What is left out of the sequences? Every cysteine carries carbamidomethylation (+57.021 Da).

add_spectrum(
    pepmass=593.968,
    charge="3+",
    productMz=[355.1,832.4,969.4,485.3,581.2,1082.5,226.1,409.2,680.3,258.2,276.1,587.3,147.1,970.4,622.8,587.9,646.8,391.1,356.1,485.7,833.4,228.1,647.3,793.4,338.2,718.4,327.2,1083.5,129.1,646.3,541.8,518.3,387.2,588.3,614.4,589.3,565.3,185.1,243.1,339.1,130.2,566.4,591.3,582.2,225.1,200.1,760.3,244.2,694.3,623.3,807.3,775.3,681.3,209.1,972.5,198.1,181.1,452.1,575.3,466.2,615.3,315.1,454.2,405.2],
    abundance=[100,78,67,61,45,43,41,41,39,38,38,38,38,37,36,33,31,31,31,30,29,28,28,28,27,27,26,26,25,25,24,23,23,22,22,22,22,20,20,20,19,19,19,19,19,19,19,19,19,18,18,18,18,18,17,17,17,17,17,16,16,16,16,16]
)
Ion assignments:
y1+ +K 147.1
y2+ +E 276.1
y3+ +E 405.2
y4+ +L 518.3
y5+ +A 589.3
y6+ +E 718.4
y7+ +N 832.4
y8+ +H 969.4
y8++ 485.3
y9+ +I 1082.5
y9++ 541.8
y10++ +V 591.3
b2+ +QN 243.1
y3-H2O+ 387.2
y11-H2O++ 646.3
b2-H2O+ 225.1
b2-NH3+ 226.1
b3-NH3+ 355.1
b4-NH3+ 454.2
b5-H2O+ 581.2
b6-H2O+ 680.3
b11-H2O++ 622.8
precursor-H2O+++ 587.9
b3-NH3+ isotope 356.1
y7+ isotope 833.4
y8+ isotope 970.4
y9+ isotope 1083.5
First choice: QNEVQVIHNEALEEK
ID confidence: 99%
Modified residues: none
Molecular formula: C75H122N22O28
Monoisotopic mass: 1778.8799 Da
Explained intensity: 54%
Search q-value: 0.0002
Protein: Uncharacterized protein (Tery_2326, Q112M6)
Protein's organism: Trichodesmium erythraeum
Observed mass: 1778.882 Da
Order not shown by the fragments: Q1-N2, E3-Q5

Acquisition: The sample was prepared from Trichodesmium erythraeum IMS101. Recorded for this sample: strain: IMS101. The digest was prepared with trypsin. Note that the instrument was Orbitrap Fusion. Fragment tolerance: 0.5 m/z.